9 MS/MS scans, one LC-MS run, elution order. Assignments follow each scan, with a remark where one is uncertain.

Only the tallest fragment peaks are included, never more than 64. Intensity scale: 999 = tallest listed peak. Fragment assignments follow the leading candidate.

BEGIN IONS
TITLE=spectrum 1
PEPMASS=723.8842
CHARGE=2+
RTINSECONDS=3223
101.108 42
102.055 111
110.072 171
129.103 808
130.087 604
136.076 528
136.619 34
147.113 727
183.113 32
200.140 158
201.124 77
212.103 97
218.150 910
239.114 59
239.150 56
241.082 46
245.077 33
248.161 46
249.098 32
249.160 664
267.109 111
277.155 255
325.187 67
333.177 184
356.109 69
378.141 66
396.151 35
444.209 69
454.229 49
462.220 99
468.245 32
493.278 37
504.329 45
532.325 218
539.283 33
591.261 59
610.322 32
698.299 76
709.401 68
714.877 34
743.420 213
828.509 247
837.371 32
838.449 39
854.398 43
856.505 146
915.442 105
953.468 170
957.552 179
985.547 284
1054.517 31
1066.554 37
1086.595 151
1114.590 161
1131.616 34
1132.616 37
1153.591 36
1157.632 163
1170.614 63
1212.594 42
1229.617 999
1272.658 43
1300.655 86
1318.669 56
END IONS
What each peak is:
  101.108 imm. K
  102.055 imm. E
  129.103 y1-H2O
  130.087 y1-NH3
  136.076 imm. Y
  147.113 y1
  200.140 y2-H2O
  201.124 y2-NH3
  212.103 int PN
  218.150 y2
  245.077 int ED
  249.160 a2
  277.155 b2
  325.187 int PNI
  333.177 y3
  444.209 y4-H2O
  454.229 int PNIE
  462.220 y4
  493.278 b8 2+
  504.329 a4
  532.325 b4
  591.261 y5
  698.299 int PNIEED
  714.877 precursor-H2O 2+
  743.420 b6
  828.509 a7
  856.505 b7
  915.442 y8
  957.552 a8
  985.547 b8
  1054.517 y9-NH3
  1086.595 a9
  1114.590 b9
  1153.591 y10-NH3
  1170.614 y10
  1212.594 b10-NH3
  1229.617 b10
  1272.658 a11
  1300.655 b11
Interpretation: YIVRPNIEEDAK, 99%
Molecular formula: C64H103N17O21
Precursor error: +1.7 ppm
Species: Staphylococcus aureus
Peptide ends: one end was not made by the enzyme

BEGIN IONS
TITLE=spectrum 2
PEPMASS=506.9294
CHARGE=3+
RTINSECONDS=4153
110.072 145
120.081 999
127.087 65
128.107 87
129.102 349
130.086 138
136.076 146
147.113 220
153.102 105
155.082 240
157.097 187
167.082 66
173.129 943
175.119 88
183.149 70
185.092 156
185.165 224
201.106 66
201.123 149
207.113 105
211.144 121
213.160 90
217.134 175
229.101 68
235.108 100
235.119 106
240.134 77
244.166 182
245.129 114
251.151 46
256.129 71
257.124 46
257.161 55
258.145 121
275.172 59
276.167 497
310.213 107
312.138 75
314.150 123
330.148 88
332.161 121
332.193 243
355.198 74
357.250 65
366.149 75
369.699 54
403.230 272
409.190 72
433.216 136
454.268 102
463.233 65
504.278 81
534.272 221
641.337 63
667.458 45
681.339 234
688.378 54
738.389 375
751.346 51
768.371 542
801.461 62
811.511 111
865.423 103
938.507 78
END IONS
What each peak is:
  110.072 imm. H
  127.087 a2
  155.082 b2
  175.119 y1
  256.129 b3
  276.167 y2
  369.699 y6 2+
  504.278 y4
  641.337 y5
  738.389 y6
  938.507 y8
Interpretation: PGTPPMTVPHLDTR, 99%
Molecular formula: C66H107N19O20S
Precursor error: +0.2 ppm
Species: Staphylococcus aureus
Peptide ends: one end was not made by the enzyme

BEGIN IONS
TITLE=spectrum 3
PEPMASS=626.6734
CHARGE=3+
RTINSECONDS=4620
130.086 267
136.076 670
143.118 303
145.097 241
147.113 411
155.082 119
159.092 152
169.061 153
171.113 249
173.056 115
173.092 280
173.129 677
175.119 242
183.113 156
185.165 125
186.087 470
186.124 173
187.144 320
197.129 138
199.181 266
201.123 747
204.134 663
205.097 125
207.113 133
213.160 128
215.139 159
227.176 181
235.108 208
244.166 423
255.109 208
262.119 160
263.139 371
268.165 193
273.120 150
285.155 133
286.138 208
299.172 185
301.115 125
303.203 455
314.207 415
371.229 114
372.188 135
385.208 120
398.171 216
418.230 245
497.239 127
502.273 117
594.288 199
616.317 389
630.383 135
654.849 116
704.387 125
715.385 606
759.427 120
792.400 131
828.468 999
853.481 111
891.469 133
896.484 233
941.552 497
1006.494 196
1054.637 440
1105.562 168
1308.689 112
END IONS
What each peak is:
  130.086 y1-NH3
  145.097 a2
  147.113 y1
  155.082 b2-H2O
  173.092 b2
  186.124 y2-H2O
  204.134 y2
  268.165 b3-H2O
  285.155 int GQV
  299.172 int IGQ
  303.203 y3
  418.230 y4
  630.383 y6
  654.849 y12 2+
  704.387 y13 2+
  759.427 y7
  896.484 y8
  1308.689 y12
Interpretation: ATIGQVGNLQHELVN(deam)VGK, 99%
Molecular formula: C81H136N24O27
Precursor error: -1.2 ppm
Species: Staphylococcus aureus

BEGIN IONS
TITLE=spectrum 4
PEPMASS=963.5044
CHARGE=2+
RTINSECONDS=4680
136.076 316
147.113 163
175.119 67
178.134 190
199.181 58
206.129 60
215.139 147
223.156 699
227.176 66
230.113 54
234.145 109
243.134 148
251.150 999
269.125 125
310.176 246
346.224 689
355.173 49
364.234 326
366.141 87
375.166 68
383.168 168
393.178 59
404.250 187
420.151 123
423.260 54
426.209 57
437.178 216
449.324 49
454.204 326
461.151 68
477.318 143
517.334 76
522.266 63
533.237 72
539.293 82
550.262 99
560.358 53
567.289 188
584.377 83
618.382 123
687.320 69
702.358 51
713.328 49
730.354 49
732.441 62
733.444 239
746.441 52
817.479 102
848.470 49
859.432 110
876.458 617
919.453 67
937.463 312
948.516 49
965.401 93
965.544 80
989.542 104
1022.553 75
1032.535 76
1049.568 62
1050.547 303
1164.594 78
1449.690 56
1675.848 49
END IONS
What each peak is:
  136.076 imm. Y
  147.113 y1
  199.181 int LL-CO
  215.139 int LT
  223.156 a2
  227.176 int LL
  251.150 b2
  269.125 int PGN
  310.176 y2
  346.224 b3-H2O
  364.234 b3
  383.168 int PGNN
  423.260 y3
  449.324 a4
  454.204 int PGNNA
  461.151 int TEDD
  477.318 b4
  560.358 b5-H2O
  567.289 int PGNNAI
  859.432 y8-NH3
  876.458 y8
  919.453 b8-H2O
  937.463 b8
  989.542 y9
  1022.553 a9
  1032.535 b9-H2O
  1050.547 b9
  1449.690 y13
  1675.848 y15
Interpretation: HLLLTEDDIPGNNAIYK, 99%
Molecular formula: C86H136N22O28
Precursor error: +2.5 ppm
Species: Staphylococcus aureus
Peptide ends: one end was not made by the enzyme

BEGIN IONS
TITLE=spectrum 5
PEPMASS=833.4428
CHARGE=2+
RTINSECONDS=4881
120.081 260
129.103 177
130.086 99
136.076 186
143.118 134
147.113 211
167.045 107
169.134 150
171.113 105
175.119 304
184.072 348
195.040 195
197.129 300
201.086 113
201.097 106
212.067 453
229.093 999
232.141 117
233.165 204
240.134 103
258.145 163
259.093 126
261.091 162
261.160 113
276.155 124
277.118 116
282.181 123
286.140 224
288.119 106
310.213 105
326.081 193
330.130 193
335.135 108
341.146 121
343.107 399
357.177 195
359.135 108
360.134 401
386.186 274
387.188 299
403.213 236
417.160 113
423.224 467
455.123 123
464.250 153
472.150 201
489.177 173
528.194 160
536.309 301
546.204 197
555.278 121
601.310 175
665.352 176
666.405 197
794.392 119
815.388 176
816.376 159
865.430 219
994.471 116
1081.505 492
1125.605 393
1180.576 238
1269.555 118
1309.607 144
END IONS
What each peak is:
  129.103 y1-H2O
  130.086 y1-NH3
  136.076 imm. Y
  143.118 a2
  147.113 y1
  171.113 b2
  258.145 a3
  286.140 b3
  357.177 b4
  464.250 y4
  601.310 y5
  1125.605 y11
Interpretation: GIDALAPALGSVHGPYK, 75%

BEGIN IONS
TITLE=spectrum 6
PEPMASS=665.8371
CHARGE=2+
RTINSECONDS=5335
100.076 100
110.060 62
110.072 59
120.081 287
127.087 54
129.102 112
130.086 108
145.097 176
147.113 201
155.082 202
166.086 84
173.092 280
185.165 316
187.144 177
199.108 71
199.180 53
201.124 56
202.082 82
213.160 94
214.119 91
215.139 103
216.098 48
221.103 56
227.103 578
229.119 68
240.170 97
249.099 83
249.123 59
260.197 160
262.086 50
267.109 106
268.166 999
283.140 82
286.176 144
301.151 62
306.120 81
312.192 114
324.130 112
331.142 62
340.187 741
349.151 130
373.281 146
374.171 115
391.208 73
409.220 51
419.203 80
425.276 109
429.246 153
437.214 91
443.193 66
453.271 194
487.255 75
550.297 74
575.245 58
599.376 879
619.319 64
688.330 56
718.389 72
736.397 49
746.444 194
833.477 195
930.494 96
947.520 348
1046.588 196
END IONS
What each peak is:
  110.072 imm. H
  120.081 imm. F
  166.086 y1
  249.099 b2-H2O
  249.123 y2-H2O
  267.109 b2
  306.120 b3-H2O
  324.130 b3
  409.220 a4
  419.203 b4-H2O
  437.214 b4
  550.297 b5
  619.319 b6-H2O
  718.389 b7-H2O
  736.397 b7
Interpretation: EHGLISVVDNTF, 90%
Molecular formula: C59H91N15O20
Precursor error: +2.4 ppm
Peptide ends: one end was not made by the enzyme

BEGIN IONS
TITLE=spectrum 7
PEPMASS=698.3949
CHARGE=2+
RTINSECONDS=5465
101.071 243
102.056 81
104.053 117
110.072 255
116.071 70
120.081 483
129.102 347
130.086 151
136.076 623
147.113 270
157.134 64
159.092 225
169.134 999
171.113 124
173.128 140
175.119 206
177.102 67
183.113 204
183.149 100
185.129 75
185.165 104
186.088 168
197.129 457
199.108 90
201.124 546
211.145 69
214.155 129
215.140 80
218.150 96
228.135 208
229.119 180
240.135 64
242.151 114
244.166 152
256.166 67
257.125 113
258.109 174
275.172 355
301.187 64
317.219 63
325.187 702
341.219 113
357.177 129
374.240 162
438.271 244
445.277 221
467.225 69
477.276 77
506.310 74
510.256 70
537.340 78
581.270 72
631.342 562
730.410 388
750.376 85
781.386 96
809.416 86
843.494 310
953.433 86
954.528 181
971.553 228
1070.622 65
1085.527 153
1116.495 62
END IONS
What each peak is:
  101.071 imm. Q
  102.056 a1
  129.102 y1-H2O
  130.086 y1-NH3
  147.113 y1
  201.124 a2
  218.150 y2
  228.135 int AVG
  229.119 b2
  258.109 int GEA
  275.172 y3
  325.187 int PVQ
  341.219 int VQL
  357.177 int VGEA
  374.240 y4
  438.271 int PVQL
  445.277 y5
  477.276 y10-H2O 2+
  537.340 int PVQLV
  631.342 y7
  730.410 y8
  843.494 y9
  954.528 y10-NH3
  971.553 y10
  1070.622 y11
Interpretation: EVPVQLVGEAVGAK, 99%
Molecular formula: C62H106N16O20
Precursor error: -1.2 ppm
Species: Staphylococcus aureus
Peptide ends: one end was not made by the enzyme

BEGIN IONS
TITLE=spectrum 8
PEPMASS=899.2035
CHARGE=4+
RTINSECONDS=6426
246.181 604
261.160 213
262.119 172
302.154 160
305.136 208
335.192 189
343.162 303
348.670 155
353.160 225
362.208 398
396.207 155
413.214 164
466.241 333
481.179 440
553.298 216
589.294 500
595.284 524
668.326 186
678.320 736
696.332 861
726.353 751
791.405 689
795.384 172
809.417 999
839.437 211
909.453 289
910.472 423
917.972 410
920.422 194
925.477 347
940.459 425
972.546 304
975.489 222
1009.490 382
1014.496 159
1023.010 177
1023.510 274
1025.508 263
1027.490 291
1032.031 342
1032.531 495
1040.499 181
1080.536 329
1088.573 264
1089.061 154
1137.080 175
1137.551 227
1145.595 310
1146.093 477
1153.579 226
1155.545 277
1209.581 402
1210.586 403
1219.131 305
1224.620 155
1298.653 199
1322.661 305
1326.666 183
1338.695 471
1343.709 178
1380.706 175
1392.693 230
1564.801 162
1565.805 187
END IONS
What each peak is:
  246.181 y2
  262.119 int FN
  343.162 int IDN
  348.670 b6 2+
  353.160 b3
  396.207 b7-H2O 2+
  466.241 b4
  481.179 int HNND
  589.294 y5
  595.284 b5
  678.320 b6-H2O
  696.332 b6
  726.353 y6
  791.405 b7-H2O
  809.417 b7
  839.437 y7
  909.453 y16-NH3 2+
  910.472 y8
  917.972 y16 2+
  940.459 b8
  975.489 y17 2+
  1014.496 b17 2+
  1023.510 y18-NH3 2+
  1025.508 y9
  1027.490 b9
  1032.031 y18 2+
  1032.531 y18 2+ M+1
  1088.573 y19 2+
  1137.080 y20-NH3 2+
  1145.595 y20 2+
  1146.093 y20 2+ M+1
  1155.545 b10
  1219.131 y21 2+
  1326.666 y23 2+
  1338.695 y12
  1564.801 y14
  1565.805 y14 M+1
Interpretation: HSQIETIMSQFNLIDNRPESLLDAIHNNDVK as its M+2 isotope, 99%
Molecular formula: C154H247N45O52S

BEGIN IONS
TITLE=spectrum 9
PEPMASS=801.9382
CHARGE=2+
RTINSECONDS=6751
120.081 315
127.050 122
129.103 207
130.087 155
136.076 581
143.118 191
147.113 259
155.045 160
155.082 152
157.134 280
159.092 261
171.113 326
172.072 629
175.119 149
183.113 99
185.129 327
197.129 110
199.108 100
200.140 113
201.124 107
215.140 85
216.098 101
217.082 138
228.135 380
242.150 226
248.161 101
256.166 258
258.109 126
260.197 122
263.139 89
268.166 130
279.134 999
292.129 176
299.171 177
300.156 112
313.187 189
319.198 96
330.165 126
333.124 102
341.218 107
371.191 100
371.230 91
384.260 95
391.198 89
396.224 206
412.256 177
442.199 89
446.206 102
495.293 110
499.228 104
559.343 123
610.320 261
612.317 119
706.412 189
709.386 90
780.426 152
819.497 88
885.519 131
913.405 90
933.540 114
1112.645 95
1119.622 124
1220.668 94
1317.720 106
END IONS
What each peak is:
  120.081 imm. F
  129.103 y1-H2O
  130.087 y1-NH3
  147.113 y1
  155.045 b2-NH3
  159.092 imm. W
  172.072 b2
  260.197 y2
  300.156 int GLE
  371.230 y3-H2O
  499.228 int PTWN
  559.343 y5
  612.317 int PTWNL
  706.412 y6
  819.497 y7
  933.540 y8
  1119.622 y9
  1220.668 y10
  1317.720 y11
Interpretation: GNIPTWNLFGLEIK as its M+1 isotope, 99%
Molecular formula: C76H116N18O20

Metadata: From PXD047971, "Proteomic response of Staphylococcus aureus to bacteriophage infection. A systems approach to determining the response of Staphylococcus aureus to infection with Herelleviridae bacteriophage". Organism of origin: Staphylococcus aureus. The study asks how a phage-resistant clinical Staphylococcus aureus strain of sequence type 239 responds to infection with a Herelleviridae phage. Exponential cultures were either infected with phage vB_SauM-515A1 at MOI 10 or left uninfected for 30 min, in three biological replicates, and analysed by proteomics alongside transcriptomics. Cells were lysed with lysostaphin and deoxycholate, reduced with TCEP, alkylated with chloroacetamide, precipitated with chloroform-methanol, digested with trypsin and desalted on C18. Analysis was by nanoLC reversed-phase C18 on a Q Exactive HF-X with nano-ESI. Recorded for this sample: strain: SA191REV (sequence type 239); material: cells; medium: LB. Peptides were generated by digestion with trypsin.